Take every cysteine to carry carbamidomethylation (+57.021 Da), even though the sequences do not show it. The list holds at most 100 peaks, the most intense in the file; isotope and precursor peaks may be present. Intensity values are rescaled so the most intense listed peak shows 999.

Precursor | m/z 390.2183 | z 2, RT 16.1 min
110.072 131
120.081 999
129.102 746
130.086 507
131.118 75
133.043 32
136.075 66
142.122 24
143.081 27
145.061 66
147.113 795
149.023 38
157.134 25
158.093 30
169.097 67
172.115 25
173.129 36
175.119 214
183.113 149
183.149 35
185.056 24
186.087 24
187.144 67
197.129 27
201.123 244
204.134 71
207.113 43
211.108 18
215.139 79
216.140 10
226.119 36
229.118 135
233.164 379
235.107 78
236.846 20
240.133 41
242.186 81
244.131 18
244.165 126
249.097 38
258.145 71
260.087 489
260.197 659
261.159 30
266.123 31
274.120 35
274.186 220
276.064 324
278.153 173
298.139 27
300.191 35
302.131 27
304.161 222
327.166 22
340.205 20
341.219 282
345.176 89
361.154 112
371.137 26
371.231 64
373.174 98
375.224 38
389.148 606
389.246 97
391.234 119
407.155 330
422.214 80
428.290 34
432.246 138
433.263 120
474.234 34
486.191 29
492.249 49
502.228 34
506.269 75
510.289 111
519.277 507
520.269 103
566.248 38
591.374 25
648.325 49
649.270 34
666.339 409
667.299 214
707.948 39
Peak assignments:
y1+ +K 147.113
y2+ +I 260.197
y3+ +D 375.224
y4+ +G 432.246
y5+ +S 519.277
y6+ +F 666.339
b2+ +IF 261.159
y1-H2O+ 129.102
y1-NH3+ 130.086
y2-H2O+ 242.186
b5-H2O+ 502.228
a2+ 233.164
SG internal 145.061
DI-CO internal 201.123
FS-CO internal 207.113
DI internal 229.118
FS internal 235.107
SGD internal 260.087
SGDI internal 373.174
FSGD internal 407.155
immonium F 120.081
Peptide matches:
1) IFSGDIK - probable
PTMs: none
Calculated monoisotopic mass: 778.4225 Da
Mass error: -0.6 ppm
Backbone bonds with an ion: 6 of 6
From protein: Protein disulfide-isomerase (LOC551435, A0A7M7SQD3)
Species: Apis mellifera
Residues whose order the peaks leave open: none

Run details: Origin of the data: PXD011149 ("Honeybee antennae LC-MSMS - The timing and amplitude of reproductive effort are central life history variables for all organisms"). This one is from Apis mellifera. Nurse bee antennae homogenized in liquid nitrogen, urea/thiourea/CHAPS lysis, trypsin digestion, high pH reversed-phase fractionation into 7 fractions; nano-LC-MS/MS on Q Exactive HF with EASY-nLC 1200; label-free quantification in PEAKS. The proteins underwent trypsin digestion.